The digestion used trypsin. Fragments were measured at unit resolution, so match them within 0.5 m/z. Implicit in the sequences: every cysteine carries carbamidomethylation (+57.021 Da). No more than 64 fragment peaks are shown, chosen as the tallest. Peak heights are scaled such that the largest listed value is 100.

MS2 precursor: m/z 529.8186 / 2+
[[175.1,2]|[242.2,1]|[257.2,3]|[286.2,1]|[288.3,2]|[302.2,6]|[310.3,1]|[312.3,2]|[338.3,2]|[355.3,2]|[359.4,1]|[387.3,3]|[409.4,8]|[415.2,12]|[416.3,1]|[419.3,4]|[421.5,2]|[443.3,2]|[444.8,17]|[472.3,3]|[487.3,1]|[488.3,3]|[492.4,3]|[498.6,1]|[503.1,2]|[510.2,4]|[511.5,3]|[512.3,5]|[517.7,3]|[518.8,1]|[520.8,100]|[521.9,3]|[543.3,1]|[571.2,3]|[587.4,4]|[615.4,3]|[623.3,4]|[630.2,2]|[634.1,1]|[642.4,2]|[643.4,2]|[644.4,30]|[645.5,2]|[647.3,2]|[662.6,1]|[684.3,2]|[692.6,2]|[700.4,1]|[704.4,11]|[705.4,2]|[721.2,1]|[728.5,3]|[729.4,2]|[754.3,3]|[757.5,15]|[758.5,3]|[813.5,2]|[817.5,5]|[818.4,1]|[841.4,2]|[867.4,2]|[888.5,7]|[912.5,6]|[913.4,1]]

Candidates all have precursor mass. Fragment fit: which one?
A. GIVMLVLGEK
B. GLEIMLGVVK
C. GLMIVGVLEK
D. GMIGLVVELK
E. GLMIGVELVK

Result: E, GLMIGVELVK. How many b and y ions match? 3 for A, 4 for B, 9 for C, 9 for D and 14 for E.

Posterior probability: 0.99
Annotation:
m/z 302.2: b_3
m/z 387.3: a_4
m/z 415.2: b_4
m/z 416.3: b_4 M+1
m/z 444.8: y_8^2
m/z 472.3: b_5
m/z 488.3: y_4
m/z 520.8: parent-18^2
m/z 571.2: b_6
m/z 587.4: y_5
m/z 644.4: y_6
m/z 645.5: y_6 M+1
m/z 757.5: y_7
m/z 758.5: y_7 M+1
m/z 888.5: y_8
m/z 912.5: b_9
m/z 913.4: b_9 M+1